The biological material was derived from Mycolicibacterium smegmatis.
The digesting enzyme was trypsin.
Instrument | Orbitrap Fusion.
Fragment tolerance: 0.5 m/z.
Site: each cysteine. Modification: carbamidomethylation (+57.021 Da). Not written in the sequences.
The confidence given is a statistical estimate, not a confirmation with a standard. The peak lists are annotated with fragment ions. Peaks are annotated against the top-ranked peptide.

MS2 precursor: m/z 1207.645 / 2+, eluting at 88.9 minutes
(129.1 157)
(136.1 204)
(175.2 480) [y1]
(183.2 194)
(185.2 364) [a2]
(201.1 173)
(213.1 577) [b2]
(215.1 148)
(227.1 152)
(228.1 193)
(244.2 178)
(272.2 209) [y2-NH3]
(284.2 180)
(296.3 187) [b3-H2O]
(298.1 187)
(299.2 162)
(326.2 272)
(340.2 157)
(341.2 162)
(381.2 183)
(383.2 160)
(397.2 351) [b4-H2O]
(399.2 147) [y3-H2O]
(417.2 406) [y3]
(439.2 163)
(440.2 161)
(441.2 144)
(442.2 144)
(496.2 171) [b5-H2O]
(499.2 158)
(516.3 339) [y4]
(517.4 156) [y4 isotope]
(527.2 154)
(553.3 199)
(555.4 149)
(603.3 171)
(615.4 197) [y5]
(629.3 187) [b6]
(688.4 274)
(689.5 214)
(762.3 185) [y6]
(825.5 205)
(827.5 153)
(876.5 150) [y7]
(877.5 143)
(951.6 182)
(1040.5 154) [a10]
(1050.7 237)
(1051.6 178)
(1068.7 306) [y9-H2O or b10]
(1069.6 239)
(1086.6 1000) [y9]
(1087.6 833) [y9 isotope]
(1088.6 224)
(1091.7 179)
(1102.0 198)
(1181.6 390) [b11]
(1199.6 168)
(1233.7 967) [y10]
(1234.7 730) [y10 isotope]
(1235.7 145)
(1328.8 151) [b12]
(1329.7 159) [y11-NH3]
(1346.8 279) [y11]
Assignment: IVTTVDNTSHIFPINFVVQNR
Conf.: 99%
Next best: nothing close
Chemical formula: C109H172N30O32; Explained intensity: 56%; Cleavages seen: 11 of 20; Species: Mycolicibacterium smegmatis